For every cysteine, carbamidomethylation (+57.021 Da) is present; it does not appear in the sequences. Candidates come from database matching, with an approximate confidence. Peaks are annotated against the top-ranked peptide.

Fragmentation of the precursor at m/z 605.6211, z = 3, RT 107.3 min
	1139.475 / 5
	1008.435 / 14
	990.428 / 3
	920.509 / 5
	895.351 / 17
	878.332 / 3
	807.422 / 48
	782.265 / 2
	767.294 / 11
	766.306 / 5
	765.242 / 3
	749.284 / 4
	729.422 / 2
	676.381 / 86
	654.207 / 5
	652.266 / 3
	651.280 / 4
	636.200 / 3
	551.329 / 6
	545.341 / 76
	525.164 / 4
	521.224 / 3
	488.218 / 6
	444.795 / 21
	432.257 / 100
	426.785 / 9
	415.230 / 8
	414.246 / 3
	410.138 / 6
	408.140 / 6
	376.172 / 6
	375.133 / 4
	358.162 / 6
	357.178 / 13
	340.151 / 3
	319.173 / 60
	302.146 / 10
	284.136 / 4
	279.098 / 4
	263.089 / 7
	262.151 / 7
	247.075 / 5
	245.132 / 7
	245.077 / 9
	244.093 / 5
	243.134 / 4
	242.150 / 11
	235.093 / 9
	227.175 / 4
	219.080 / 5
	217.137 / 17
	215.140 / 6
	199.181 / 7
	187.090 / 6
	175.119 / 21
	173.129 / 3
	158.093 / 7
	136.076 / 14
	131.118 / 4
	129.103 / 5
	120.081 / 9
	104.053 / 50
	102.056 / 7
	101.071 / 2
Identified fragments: 432.257 y_4, 676.381 y_6, 545.341 y_5, 319.173 y_3, 104.053 immonium M, 807.422 y_7, 175.119 y_1, 217.137 int(LM-CO), 895.351 b_7, 136.076 immonium Y, 1008.435 b_8, 357.178 b_3, 242.150 b_2, 302.146 y_3-NH3, 235.093 int(MM-CO), 245.077 int(DE), 415.230 y_4-NH3, 263.089 int(MM), 102.056 immonium E, 199.181 int(II-CO), 245.132 int(LM), 262.151 y_2, 158.093 y_1-NH3, 410.138 int(DMY), 358.162 int(DEL), 215.140 int(EL-CO), 408.140 int(YDE), 488.218 b_4, 376.172 int(LMM), 244.093 int(QD), 766.306 b_6, 920.509 y_8, 1139.475 b_9, 219.080 int(DM-CO), 247.075 int(DM), 243.134 int(EL), 749.284 b_6-NH3, 651.280 b_5, 375.133 int(QDM), 227.175 int(II), 525.164 int(DMYD), 279.098 int(YD), 521.224 int(YDEL), 878.332 b_7-NH3, 340.151 b_3-NH3, 414.246 y_4-H2O, 990.428 b_8-H2O, 101.071 immonium Q
Top hit: LQDMYDELMMIIGSR
Match probability: 99%
PTMs: none
Precursor mass error: +0.1 ppm
Explained intensity: 88%
Protein match: Nesprin-1 (SYNE1, Q8NF91)
Residues: 6563-6577
Observed mass: 1813.841 Da
Order not fixed by the main ion series: L1-Q2

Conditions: Sample: Homo sapiens. Experimental condition: material: bladder tissue; method: LC-MS/MS, Q Exactive HF. Protease: trypsin. Fragmentation: HCD.